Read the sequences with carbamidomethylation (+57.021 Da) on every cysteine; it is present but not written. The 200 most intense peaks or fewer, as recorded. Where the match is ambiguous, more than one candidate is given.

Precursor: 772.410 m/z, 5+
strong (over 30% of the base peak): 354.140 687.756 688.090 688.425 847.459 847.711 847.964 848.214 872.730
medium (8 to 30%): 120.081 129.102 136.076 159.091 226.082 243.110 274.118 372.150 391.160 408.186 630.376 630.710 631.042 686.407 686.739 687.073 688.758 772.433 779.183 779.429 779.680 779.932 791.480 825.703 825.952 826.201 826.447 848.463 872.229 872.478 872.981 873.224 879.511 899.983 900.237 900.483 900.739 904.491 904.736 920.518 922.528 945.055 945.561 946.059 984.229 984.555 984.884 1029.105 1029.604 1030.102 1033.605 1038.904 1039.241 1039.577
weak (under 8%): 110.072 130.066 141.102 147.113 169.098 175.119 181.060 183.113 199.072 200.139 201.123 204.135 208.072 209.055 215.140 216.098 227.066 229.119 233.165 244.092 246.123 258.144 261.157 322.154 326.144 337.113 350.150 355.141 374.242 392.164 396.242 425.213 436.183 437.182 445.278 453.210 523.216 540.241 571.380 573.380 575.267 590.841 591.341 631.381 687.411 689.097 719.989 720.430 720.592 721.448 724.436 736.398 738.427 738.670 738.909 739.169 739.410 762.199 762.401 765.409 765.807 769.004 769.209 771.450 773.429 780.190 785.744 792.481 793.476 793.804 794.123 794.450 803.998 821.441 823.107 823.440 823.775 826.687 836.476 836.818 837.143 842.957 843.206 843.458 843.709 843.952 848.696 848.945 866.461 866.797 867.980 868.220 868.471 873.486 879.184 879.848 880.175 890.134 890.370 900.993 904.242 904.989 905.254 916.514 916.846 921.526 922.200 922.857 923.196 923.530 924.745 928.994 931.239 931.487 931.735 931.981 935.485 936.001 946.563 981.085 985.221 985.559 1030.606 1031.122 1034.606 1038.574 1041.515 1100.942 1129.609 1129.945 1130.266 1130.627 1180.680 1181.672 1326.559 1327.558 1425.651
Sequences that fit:
1) ENQVSWYWEKETTDLRIKEKLFLEAFKALGGK as its M+1 isotope (90%)
Modifications: none | Theoretical neutral mass: 3856.0200 Da | Explained intensity: 29% | Bonds covered: 21 of 31 | Taxon: Homo sapiens | Precursor neutral mass: 3857.014 Da (M+1 peak) | Stretches of unproven order: E1-N2, S5-W6, T12-D14, L15-L21
Fragment annotation:
* 147.113 = y1
* 204.135 = y2
* 261.157 = y3
* 374.242 = y4
* 445.278 = y5
* 573.380 = y6
* 720.430 = y7
* 791.480 = y8
* 396.242 = y8²⁺
* 920.518 = y9
* 1033.605 = y10
* 1180.680 = y11
* 590.841 = y11²⁺
* 1031.122 = y18²⁺
* 687.756 = y18³⁺
* 793.476 = y21³⁺
* 836.476 = y22³⁺
* 879.184 = y23³⁺
* 922.200 = y24³⁺
* 984.229 = y25³⁺
* 1038.574 = y26³⁺
* 1129.609 = y28³⁺
* 244.092 = b2
* 372.150 = b3
* 129.102 = y1-H2O
* 226.082 = b2-H2O
* 227.066 = b2-NH3
* 354.140 = b3-H2O
* 453.210 = b4-H2O
* 540.241 = b5-H2O
* 890.370 = b7-NH3
* 216.098 = a2
* 437.182 = int(SWY)
* 120.081 = imm. F
* 136.076 = imm. Y
* 159.091 = imm. W
* 355.141 = b3-H2O 13C
* 591.341 = y11²⁺ 13C
* 688.090 = y18³⁺ 13C
* 688.425 = y18³⁺ 13C2
* 688.758 = y18³⁺ 13C3
* 792.481 = y8 13C
* 793.804 = y21³⁺ 13C
* 836.818 = y22³⁺ 13C
* 879.511 = y23³⁺ 13C
* 879.848 = y23³⁺ 13C2
* 880.175 = y23³⁺ 13C3
* 921.526 = y9 13C
* 922.528 = y24³⁺ 13C
* 922.857 = y24³⁺ 13C2
* 923.196 = y24³⁺ 13C3
* 984.555 = y25³⁺ 13C
* 984.884 = y25³⁺ 13C2
* 985.221 = y25³⁺ 13C3
* 1034.606 = y10 13C
* 1038.904 = y26³⁺ 13C
* 1039.241 = y26³⁺ 13C2
* 1039.577 = y26³⁺ 13C3
* 1129.945 = y28³⁺ 13C

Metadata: Source organism: Homo sapiens. Fragmentation = HCD.